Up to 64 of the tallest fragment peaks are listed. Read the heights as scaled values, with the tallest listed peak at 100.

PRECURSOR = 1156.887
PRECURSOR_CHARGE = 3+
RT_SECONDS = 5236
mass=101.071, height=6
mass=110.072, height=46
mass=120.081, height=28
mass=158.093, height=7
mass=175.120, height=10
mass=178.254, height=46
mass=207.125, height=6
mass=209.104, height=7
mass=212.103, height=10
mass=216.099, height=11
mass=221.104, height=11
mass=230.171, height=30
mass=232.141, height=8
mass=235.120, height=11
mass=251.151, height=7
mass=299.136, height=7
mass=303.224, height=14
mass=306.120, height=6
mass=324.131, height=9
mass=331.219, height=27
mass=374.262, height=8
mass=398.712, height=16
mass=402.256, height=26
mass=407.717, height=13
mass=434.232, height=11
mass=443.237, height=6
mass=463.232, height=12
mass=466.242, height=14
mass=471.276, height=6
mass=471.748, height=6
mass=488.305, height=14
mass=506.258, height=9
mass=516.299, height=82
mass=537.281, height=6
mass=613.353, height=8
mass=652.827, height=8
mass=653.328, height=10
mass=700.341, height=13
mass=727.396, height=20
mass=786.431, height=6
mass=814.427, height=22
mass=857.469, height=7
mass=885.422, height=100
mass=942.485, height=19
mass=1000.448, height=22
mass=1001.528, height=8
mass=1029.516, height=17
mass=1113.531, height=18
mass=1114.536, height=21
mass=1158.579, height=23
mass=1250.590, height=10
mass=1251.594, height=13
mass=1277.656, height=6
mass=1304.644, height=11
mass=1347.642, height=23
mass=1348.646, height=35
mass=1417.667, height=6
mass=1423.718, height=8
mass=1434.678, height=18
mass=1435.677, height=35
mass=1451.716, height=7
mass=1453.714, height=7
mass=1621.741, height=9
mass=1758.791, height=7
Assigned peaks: 101.07: Q immonium; 110.07: H immonium; 120.08: F immonium; 158.09: y_1-NH3; 175.12: y_1; 207.13: PH-CO internal; 209.10: HA internal; 212.10: NP internal; 216.10: SQ internal; 230.17: intact tag; 232.14: y_2; 235.12: PH internal; 251.15: HL internal; 299.14: PNS internal; 303.22: a_1; 324.13: HAD internal; 331.22: b_1; 374.26: a_2; 402.26: b_2; 463.23: PHLD internal; 466.24: y_4; 488.31: a_3; 516.30: b_3; 537.28: y_5; 613.35: b_4; 700.34: y_6; 727.40: b_5; 786.43: a_6; 814.43: b_6; 885.42: y_8; 942.49: b_8; 1000.45: y_9; 1001.53: a_9; 1029.52: b_9; 1113.53: y_10; 1114.54: y_10 iso1; 1250.59: y_11; 1251.59: y_11 iso1; 1304.64: b_11; 1347.64: y_12; 1348.65: y_12 iso1; 1423.72: a_12; 1434.68: y_13; 1451.72: b_12
Putative IDs: {"[+229.1629]-TANPNSAGSQFFLM[+15.9949]HADSPHLDGQYASFGR": "99%"}
Calculated monoisotopic mass: 3467.6156 Da | Protein: Peptidyl-prolyl cis-trans isomerase (Dhaf_2997, B8FYU7) | Location: 104-133 | Neutral mass: 3467.639 Da | Stretches of unproven order: A7-G8, Q10-F11, L13-D17, G23-Q24, S27-F28

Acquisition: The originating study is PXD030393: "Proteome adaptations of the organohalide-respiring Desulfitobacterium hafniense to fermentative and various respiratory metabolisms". Organism of origin: Desulfitobacterium hafniense DCB-2. Experimental condition: strain: DCB-2; material: cells; extract: OFF-Gel peptide fraction; fraction: 07. Enzyme used for proteolysis: trypsin. MS instrument: Orbitrap Fusion Lumos | fragmentation: HCD.